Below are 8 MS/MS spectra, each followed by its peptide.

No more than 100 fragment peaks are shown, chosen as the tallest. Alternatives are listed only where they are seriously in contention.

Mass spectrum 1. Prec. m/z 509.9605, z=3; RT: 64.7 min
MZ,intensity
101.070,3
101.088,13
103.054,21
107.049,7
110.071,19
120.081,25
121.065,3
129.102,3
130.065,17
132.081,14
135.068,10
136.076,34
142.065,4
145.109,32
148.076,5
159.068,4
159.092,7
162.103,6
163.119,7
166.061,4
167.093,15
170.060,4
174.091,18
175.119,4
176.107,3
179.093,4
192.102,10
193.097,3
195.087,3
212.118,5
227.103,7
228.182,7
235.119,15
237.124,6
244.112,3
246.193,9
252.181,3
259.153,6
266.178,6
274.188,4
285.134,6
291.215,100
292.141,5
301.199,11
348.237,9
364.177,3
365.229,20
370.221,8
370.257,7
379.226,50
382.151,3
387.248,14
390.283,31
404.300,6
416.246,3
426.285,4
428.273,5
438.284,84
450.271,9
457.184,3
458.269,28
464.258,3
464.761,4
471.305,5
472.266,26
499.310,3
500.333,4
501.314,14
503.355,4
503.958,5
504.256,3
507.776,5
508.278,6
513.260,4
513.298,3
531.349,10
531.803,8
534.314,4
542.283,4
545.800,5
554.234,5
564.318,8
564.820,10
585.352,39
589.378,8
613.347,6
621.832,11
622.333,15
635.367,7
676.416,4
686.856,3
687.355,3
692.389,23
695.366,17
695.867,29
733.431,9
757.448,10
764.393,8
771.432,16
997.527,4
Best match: [+144.1021]-NK[+144.1021]PEWFFK[+144.1021], 0.99
Formula: C67[13C]9H110N15[15N]3O15 | Calculated monoisotopic mass: 1526.8611 Da | Matched intensity: 39% | Stretches of unproven order: P3-E4
Ions assigned: imm(F) = 120.08 | tag ion = 145.11 | imm(W) = 159.09 | b1 = 259.15 | b2(2+) = 266.18 | y1-NH3 = 274.19 | y1 = 291.22 | b4-H2O(2+) = 370.22 | b4(2+) = 379.23 | y2 = 438.28 | b5(2+) = 472.27 | a2 = 503.36 | prec-H2O(3+) = 503.96 | b2 = 531.35 | b6(2+) = 545.80 | y3 = 585.35 | y7(2+) = 635.37 | b4 = 757.45 | y4 = 771.43 | y6 = 997.53

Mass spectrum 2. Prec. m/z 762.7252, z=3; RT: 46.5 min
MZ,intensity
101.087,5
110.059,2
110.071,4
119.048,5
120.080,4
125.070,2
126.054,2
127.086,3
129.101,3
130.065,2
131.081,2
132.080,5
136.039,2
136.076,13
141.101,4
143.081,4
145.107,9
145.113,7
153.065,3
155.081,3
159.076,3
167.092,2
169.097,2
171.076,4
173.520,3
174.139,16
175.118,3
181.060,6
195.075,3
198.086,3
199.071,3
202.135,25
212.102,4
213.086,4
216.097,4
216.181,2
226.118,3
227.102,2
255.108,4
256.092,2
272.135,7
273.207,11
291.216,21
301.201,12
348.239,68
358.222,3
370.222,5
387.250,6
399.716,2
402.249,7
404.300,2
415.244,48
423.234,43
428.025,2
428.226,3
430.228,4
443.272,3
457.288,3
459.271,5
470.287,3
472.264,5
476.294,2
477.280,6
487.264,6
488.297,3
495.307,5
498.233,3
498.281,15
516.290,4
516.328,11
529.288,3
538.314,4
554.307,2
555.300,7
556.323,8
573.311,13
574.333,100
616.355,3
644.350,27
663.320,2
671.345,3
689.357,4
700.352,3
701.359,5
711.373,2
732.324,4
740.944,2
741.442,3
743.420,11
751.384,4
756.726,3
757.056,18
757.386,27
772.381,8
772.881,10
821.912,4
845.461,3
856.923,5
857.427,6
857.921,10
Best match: [+144.1021]-GVNTGAVGSYIYDRDPEGK[+144.1021], 0.99
Formula: C94[13C]6H156N26[15N]2O33 | Calculated monoisotopic mass: 2285.1532 Da | Matched intensity: 74% | Stretches of unproven order: G8-S9, Y10-D13
Ions assigned: internal TG-CO = 131.08 | imm(Y) = 136.08 | internal TG = 159.08 | a1 = 174.14 | internal NT-H2O = 198.09 | b1 = 202.14 | internal DP = 213.09 | internal NT = 216.10 | internal PE = 227.10 | internal DR = 272.14 | a2 = 273.21 | y1 = 291.22 | b2 = 301.20 | y2 = 348.24 | a3 = 387.25 | b3 = 415.24 | y6(2+) = 423.23 | y3-H2O = 459.27 | y3 = 477.28 | a4 = 488.30 | internal RDPE = 498.23 | b4-H2O = 498.28 | b4 = 516.29 | b5-H2O = 555.30 | y4-H2O = 556.32 | b5 = 573.31 | y4 = 574.33 | a6 = 616.36 | b6 = 644.35 | y5-H2O = 671.35 | y5 = 689.36 | y10(2+) = 700.35 | b7 = 743.42 | prec-H2O(3+) = 756.73 | prec-NH3(3+) = 757.06 | prec-NH3(3+) iso1 = 757.39 | y12(2+) = 772.38 | y12(2+) iso1 = 772.88 | y13(2+) = 821.91 | y6 = 845.46 | b15(2+) = 856.92 | y14(2+) = 857.43 | y14(2+) iso1 = 857.92

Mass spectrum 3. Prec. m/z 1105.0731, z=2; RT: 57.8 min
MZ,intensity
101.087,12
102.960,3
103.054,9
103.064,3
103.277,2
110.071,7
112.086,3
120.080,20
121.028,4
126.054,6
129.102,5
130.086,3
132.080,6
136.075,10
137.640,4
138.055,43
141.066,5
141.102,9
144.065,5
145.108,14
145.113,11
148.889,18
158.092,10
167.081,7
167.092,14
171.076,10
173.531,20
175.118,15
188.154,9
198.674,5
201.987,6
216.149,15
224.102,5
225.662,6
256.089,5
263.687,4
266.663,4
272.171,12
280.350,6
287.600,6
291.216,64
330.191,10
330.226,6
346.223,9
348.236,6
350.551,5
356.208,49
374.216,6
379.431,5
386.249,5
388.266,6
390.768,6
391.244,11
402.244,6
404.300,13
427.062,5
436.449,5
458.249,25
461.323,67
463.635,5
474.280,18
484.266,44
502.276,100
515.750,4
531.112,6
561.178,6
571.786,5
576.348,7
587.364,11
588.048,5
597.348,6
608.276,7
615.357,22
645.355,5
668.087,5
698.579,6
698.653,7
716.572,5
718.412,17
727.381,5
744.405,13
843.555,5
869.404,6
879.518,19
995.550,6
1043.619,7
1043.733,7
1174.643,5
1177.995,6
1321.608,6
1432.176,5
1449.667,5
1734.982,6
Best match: [+144.1021]-AGTQIENIDEDFRDGLK[+144.1021], 0.99
Formula: C89[13C]6H153N25[15N]2O33 | Calculated monoisotopic mass: 2208.1266 Da | Matched intensity: 47% | Stretches of unproven order: G2-T3, N7-D11, F12-R13
Ions assigned: imm(R-NH3) = 112.09 | imm(F) = 120.08 | a1 = 188.15 | b1 = 216.15 | y1 = 291.22 | a3 = 346.22 | b3-H2O = 356.21 | b3 = 374.22 | y2 = 404.30 | y3 = 461.32 | a4 = 474.28 | b4-H2O = 484.27 | b4 = 502.28 | y4 = 576.35 | a5 = 587.36 | b5-H2O = 597.35 | b5 = 615.36 | b6-NH3 = 727.38 | b6 = 744.41 | y6 = 879.52

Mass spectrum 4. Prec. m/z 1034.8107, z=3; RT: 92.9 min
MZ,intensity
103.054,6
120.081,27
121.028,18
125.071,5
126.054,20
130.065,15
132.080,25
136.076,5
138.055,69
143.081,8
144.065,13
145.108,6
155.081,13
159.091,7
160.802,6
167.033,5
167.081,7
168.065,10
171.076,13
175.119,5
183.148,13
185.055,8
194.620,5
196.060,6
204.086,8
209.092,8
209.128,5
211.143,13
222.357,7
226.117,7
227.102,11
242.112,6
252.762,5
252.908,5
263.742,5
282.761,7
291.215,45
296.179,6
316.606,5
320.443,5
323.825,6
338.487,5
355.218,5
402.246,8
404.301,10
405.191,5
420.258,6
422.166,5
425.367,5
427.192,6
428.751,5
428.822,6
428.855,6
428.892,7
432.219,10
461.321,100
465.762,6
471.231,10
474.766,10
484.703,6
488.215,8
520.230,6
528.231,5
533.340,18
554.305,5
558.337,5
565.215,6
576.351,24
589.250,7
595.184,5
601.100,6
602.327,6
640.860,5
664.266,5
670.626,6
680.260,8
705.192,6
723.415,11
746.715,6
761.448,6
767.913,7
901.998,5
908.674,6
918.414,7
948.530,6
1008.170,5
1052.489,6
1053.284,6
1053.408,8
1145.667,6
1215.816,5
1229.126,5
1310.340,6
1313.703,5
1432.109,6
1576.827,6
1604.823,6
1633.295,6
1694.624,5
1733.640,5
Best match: [+144.1021]-NM[+15.9949]NC[+57.0215]IEMGGNPLENSGFEPGAFDGLK[+144.1021], 0.85; alternatively [+144.1021]-NMNC[+57.0215]IEM[+15.9949]GGNPLENSGFEPGAFDGLK[+144.1021], 0.05
Positional isomers that this scan does not fully resolve.
Formula: C126[13C]6H204N34[15N]2O44S3 | Calculated monoisotopic mass: 3101.4136 Da | Matched intensity: 29% | Stretches of unproven order: N1-N3, I5-E18, P19-A21
Ions assigned (first sequence): imm(F) = 120.08 | tag ion = 145.11 | internal PGA = 226.12 | y1 = 291.22 | y2 = 404.30 | y3 = 461.32 | y8-H2O(2+) = 465.76 | y8(2+) = 474.77 | internal PGAFD = 488.22 | b3 = 520.23 | y4-H2O = 558.34 | y4 = 576.35 | b4 = 680.26 | y5 = 723.42 | y8 = 948.53

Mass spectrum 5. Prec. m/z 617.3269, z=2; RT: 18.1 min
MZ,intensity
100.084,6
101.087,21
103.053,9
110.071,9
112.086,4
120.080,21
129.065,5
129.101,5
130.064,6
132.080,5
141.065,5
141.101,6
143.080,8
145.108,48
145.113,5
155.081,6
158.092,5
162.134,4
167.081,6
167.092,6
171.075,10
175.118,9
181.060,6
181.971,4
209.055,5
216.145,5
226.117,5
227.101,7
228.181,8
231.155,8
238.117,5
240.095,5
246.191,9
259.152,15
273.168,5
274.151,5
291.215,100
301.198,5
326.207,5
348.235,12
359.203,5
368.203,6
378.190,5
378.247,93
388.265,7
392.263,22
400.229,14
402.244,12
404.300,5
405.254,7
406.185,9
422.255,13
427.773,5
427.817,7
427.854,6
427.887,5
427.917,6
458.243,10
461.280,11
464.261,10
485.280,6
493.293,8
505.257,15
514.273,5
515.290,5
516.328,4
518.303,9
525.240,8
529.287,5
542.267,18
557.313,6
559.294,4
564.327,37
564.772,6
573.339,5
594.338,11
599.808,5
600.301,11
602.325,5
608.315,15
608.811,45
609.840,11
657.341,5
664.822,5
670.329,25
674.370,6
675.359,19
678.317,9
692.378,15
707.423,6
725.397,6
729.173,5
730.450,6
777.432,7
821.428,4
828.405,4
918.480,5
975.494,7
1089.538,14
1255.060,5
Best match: [+144.1021]-NGPEQWSK[+144.1021], 0.99
Formula: C49[13C]6H84N14[15N]2O16 | Calculated monoisotopic mass: 1232.6393 Da | Matched intensity: 44% | Stretches of unproven order: none
Ions assigned: tag ion = 145.11 | a1 = 231.16 | b1 = 259.15 | y1 = 291.22 | y2 = 378.25 | a4 = 514.27 | b4-NH3 = 525.24 | b4 = 542.27 | y3 = 564.33 | prec-H2O(2+) = 608.32 | prec-NH3(2+) = 608.81 | b5 = 670.33 | y4-H2O = 674.37 | y4-NH3 = 675.36 | y4 = 692.38 | y5 = 821.43 | y6 = 918.48 | y7 = 975.49

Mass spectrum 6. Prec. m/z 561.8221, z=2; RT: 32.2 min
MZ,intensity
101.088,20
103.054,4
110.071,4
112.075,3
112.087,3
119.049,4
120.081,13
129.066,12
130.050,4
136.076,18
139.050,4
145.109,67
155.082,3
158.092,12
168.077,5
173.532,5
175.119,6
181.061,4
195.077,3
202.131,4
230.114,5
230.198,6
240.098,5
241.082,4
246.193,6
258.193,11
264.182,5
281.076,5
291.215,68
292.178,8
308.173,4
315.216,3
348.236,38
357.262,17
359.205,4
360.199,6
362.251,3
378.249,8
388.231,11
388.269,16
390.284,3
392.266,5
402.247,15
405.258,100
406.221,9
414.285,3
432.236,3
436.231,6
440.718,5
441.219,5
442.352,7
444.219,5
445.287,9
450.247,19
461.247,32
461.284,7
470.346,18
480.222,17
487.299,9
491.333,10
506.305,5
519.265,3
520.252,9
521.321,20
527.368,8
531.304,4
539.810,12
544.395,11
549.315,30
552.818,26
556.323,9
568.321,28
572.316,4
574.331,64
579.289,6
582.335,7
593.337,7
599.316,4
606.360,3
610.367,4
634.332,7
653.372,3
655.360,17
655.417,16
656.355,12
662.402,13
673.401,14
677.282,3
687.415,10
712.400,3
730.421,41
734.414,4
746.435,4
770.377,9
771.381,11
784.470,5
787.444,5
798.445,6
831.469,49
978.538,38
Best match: [+144.1021]-FTGVITQGR, 0.99
Formula: C47[13C]3H83N14[15N]O14 | Calculated monoisotopic mass: 1121.6315 Da | Matched intensity: 36% | Stretches of unproven order: Q7-G8
Ions assigned: imm(R-NH3) = 112.09 | imm(F) = 120.08 | tag ion = 145.11 | y1-NH3 = 158.09 | y1 = 175.12 | a1 = 264.18 | b1 = 292.18 | y3 = 360.20 | b3-H2O = 432.24 | y4-NH3 = 444.22 | b3 = 450.25 | y4 = 461.25 | a4 = 521.32 | b4-H2O = 531.30 | b4 = 549.32 | prec-H2O(2+) = 552.82 | y5-H2O = 556.32 | y5 = 574.33 | b5 = 662.40 | y6 = 673.40 | y7 = 730.42 | y8 = 831.47

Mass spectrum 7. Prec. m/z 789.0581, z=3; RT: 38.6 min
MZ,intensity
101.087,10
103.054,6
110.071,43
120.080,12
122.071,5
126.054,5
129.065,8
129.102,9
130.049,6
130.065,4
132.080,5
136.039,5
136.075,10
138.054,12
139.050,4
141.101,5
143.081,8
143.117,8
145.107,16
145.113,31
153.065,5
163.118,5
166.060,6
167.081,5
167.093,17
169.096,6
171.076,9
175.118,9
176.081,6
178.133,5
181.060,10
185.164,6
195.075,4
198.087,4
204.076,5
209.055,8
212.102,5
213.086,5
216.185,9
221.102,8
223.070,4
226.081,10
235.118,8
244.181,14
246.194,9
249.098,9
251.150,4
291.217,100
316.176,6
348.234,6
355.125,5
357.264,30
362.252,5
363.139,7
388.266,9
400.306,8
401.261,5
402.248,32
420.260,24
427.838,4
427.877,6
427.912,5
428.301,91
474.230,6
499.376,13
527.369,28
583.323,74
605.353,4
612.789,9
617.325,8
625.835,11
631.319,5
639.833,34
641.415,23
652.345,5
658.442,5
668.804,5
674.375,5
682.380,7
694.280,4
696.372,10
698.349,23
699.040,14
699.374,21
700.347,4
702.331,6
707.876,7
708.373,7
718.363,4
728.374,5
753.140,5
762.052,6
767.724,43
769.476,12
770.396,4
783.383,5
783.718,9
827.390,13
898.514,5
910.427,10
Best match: [+144.1021]-VLAVNQENEHLM[+15.9949]EDYEK[+144.1021], 0.99
Formula: C96[13C]6H161N25[15N]2O35S | Calculated monoisotopic mass: 2364.1511 Da | Matched intensity: 56% | Stretches of unproven order: N8-E9
Ions assigned: imm(H) = 110.07 | imm(Y) = 136.08 | a1 = 216.19 | b1 = 244.18 | internal HL = 251.15 | y1 = 291.22 | b2 = 357.26 | a3 = 400.31 | y2-H2O = 402.25 | y2 = 420.26 | b3 = 428.30 | a4 = 499.38 | b4 = 527.37 | y3 = 583.32 | y8(2+) = 612.79 | b10-NH3(2+) = 631.32 | b10(2+) = 639.83 | b5 = 641.42 | y9-NH3(2+) = 668.80 | b11(2+) = 696.37 | y4 = 698.35 | prec-CH4SO(3+) = 767.72 | b6 = 769.48 | prec-NH3(3+) = 783.38 | prec-NH3(3+) iso1 = 783.72 | y5 = 827.39 | b7 = 898.51 | y6-CH4SO = 910.43

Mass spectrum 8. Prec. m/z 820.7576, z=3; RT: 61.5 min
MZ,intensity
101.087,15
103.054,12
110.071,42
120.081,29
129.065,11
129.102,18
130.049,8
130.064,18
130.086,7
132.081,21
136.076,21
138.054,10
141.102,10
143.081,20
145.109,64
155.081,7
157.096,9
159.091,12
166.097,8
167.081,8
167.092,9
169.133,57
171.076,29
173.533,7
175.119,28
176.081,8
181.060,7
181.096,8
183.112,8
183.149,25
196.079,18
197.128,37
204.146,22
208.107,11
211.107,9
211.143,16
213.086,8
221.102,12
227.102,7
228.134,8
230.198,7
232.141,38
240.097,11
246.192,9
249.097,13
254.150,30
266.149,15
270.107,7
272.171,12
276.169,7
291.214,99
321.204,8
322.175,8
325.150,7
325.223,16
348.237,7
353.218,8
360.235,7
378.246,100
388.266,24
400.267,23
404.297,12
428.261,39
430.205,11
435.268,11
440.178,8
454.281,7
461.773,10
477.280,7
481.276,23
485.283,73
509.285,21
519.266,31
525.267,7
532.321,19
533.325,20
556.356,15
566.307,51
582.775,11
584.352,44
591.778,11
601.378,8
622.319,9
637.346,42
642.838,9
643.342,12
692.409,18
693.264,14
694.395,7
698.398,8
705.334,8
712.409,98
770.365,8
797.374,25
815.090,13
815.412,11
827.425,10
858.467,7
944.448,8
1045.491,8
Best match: [+144.1021]-SPVGVQPILNEHTFC[+57.0215]AGMSK[+144.1021], 0.99
Formula: C102[13C]6H174N28[15N]2O31S2 | Calculated monoisotopic mass: 2459.2545 Da | Matched intensity: 59% | Stretches of unproven order: P2-V3, P7-E11
Ions assigned: imm(H) = 110.07 | imm(F) = 120.08 | internal AG = 129.07 | internal VG-CO = 129.10 | tag ion = 145.11 | internal VG = 157.10 | internal PV-CO = 169.13 | internal PI-CO = 183.15 | internal PV = 197.13 | a1 = 204.15 | internal PI = 211.14 | internal VQ = 228.13 | b1 = 232.14 | internal PVG = 254.15 | y1 = 291.21 | internal PVGV = 353.22 | y2-H2O = 360.24 | y2 = 378.25 | a3 = 400.27 | b3 = 428.26 | internal PVGVQ = 481.28 | b4 = 485.28 | y3 = 509.29 | a5 = 556.36 | y4 = 566.31 | y9-H2O(2+) = 582.78 | b5 = 584.35 | y9(2+) = 591.78 | y5 = 637.35 | b6-H2O = 694.40 | b6 = 712.41 | y6 = 797.37 | y7 = 944.45 | y8 = 1045.49

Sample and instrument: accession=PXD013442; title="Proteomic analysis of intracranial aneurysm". Biological source: Homo sapiens. Pooled tissue disrupted in liquid nitrogen, lysed in 0.5% SDS/100 mM TEAB, BCA assay; serum pooled and depleted with MARS-14 column; iTRAQ labelling; LC-MS/MS on LTQ Orbitrap. Experimental condition: material: brain vessel tissue; groups in itraq mix: control and three intracranial aneurysm subgroups (pooled). Peptides were produced with trypsin as the protease. Mass spectrometer LTQ Orbitrap, fragmentation HCD.